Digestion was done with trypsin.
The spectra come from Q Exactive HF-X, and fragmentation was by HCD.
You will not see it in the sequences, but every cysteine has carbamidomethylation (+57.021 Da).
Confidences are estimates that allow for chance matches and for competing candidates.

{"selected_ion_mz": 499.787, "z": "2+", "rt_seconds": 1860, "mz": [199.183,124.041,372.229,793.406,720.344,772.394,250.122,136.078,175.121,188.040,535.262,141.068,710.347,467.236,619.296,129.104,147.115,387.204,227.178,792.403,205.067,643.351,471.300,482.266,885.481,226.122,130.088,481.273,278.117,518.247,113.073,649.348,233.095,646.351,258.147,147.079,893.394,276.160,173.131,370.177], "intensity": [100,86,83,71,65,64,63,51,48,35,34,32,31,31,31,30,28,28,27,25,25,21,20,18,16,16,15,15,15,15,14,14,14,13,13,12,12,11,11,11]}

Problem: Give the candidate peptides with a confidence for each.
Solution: IIEGDVPQK
ID confidence: high

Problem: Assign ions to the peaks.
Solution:
m/z 147.12: y1+
m/z 372.23: y3+
m/z 471.30: y4+
m/z 643.35: y6+
m/z 772.39: y7+
m/z 885.48: y8+
m/z 227.18: b2+
m/z 129.10: y1-H2O+
m/z 130.09: y1-NH3+
m/z 258.15: y2-NH3+
m/z 199.18: a2+

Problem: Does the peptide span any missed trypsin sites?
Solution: There are none.

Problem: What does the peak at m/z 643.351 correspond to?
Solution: Ion y6+ is the peak at m/z 643.351: the last 6 residues (GDVPQK), charge 1+.

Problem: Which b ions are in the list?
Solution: b2.